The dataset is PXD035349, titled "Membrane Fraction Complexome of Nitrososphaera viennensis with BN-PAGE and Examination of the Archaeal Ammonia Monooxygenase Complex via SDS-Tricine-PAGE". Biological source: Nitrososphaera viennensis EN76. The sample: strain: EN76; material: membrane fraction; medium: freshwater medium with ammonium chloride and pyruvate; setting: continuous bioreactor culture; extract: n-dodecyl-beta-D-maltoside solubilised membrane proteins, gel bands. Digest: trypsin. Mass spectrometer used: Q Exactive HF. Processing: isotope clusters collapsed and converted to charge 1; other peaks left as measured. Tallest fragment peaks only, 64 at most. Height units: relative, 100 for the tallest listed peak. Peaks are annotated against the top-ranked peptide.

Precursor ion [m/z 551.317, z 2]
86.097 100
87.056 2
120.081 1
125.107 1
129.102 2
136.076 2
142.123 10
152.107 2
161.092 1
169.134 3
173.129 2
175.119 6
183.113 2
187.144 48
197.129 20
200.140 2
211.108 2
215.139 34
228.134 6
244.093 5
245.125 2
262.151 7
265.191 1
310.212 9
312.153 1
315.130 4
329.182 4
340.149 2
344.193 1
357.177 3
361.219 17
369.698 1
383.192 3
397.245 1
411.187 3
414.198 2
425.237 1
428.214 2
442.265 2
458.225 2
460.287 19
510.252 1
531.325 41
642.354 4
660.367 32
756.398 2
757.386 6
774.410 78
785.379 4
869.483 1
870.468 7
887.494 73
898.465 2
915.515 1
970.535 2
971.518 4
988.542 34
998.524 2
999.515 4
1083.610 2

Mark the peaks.
86.097 [imm(L/I)]; 87.056 [imm(N)]; 175.119 [y1]; 187.144 [a2]; 197.129 [b2-18]; 200.140 [internal-LN-28]; 215.139 [b2]; 228.134 [internal-LN]; 244.093 [internal-NE]; 245.125 [y2-17]; 262.151 [y2]; 310.212 [b3-18]; 315.130 [internal-NEA]; 329.182 [internal-TLN]; 344.193 [y3-17]; 357.177 [internal-LNE]; 361.219 [y3]; 414.198 [internal-NEAV]; 425.237 [b4-17]; 428.214 [internal-LNEA]; 442.265 [b4]; 458.225 [internal-TLNE]; 460.287 [y4]; 531.325 [y5]; 660.367 [y6]; 756.398 [y7-18]; 757.386 [y7-17]; 774.410 [y7]; 869.483 [y8-18]; 870.468 [y8-17]; 887.494 [y8]; 970.535 [y9-18]; 971.518 [y9-17]; 988.542 [y9]

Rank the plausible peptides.
ITLNEAVVSR, probability 99%

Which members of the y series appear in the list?
y1, y2, y3, y4, y5, y6, y7, y8 and y9.

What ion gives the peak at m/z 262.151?
The peak at m/z 262.151 is assigned to y2, which represents the last 2 residues (SR), charge 1+.

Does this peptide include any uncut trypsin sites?
It has none.